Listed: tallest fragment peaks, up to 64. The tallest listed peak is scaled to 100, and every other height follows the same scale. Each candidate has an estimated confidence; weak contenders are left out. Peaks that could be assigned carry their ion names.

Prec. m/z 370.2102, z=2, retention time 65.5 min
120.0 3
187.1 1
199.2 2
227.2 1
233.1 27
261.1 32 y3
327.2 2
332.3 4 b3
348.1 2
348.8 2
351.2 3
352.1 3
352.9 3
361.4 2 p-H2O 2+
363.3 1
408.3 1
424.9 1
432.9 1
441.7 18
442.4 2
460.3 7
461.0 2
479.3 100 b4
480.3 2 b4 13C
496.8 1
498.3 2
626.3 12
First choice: FALFGGK 60%

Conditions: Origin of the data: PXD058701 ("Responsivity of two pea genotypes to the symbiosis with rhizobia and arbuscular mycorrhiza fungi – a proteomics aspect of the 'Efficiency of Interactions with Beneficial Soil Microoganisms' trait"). Taxonomy: Lathyrus oleraceus. Conditions of this sample: strain: k-3358 (low responsive); material: root; treatment: non-inoculated control; time: 4 weeks growth; medium: non-sterile soil. Proteins were proteolysed with trypsin. Instrument used: LTQ Orbitrap. Fragmentation used: CID. MS2 resolution: low (0.5 m/z tolerance).